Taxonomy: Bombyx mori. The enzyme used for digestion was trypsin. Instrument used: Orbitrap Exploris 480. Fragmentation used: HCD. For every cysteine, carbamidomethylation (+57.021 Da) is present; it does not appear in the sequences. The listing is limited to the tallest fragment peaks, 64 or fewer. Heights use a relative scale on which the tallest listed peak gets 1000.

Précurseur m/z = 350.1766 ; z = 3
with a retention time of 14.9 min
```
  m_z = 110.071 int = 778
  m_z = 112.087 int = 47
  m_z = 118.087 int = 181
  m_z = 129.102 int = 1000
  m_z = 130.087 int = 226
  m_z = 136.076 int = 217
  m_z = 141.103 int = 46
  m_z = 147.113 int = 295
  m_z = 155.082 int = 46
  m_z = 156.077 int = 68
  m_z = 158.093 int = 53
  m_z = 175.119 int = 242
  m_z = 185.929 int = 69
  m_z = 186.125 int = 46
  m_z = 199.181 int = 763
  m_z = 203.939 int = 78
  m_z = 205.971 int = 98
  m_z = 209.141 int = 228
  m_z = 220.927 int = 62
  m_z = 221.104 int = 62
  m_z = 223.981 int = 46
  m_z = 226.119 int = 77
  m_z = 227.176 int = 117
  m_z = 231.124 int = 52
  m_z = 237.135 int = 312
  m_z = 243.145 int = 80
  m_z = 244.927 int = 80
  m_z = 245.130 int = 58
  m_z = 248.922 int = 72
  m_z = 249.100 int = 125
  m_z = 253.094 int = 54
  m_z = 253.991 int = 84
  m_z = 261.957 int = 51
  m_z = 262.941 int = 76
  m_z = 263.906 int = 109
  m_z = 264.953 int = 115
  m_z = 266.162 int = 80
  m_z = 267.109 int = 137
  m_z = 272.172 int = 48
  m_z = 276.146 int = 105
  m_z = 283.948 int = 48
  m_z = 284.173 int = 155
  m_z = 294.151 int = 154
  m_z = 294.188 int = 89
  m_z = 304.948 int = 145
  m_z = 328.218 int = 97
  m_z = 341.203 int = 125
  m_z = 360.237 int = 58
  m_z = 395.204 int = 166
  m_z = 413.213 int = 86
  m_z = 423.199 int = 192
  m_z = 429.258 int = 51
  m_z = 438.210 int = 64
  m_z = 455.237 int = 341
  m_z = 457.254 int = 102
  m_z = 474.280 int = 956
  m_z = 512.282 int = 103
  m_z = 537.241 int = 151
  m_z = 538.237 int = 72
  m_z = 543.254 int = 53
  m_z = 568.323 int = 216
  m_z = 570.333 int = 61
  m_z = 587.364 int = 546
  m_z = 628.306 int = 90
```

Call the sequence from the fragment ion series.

At charge 3+, a precursor m/z of 350.1766 gives a neutral mass of 1047.508 Da.

y ions: C-terminus first, starting mass water plus a proton (19.018):
y1 147.113: +128.095 = K
y2 284.173: +137.060 = H
y3 413.213: +129.040 = E
y4 512.282: +99.069 = V
From: last y ion; to: whole peptide (MH+); difference: 536.23 = a stretch of undetermined residues

b fragments, read from the N-terminus, starting with one proton (1.007):
b2 237.135: +236.128 = tentatively H + V, order unknown
b3 294.151: +57.016 = G
b4 423.199: +129.048 = E
b5 537.241: +114.042 = N

So far the sequence reads {236.128}GENVEHK, with masses in place of the unread parts.

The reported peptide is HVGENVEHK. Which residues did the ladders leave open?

236.128: HV, 236.127 by calculation
Total: 1047.510 Da calculated, 1047.508 Da from the precursor.

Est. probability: 0.99
Peak labels: 110.071 = H immonium, 129.102 = y1-H2O, 130.087 = y1-NH3, 147.113 = y1, 209.141 = a2, 237.135 = b2, 266.162 = a3, 276.146 = b3-H2O, 284.173 = y2, 294.151 = b3, 395.204 = y3-H2O, 413.213 = y3, 423.199 = b4, 512.282 = y4, 537.241 = b5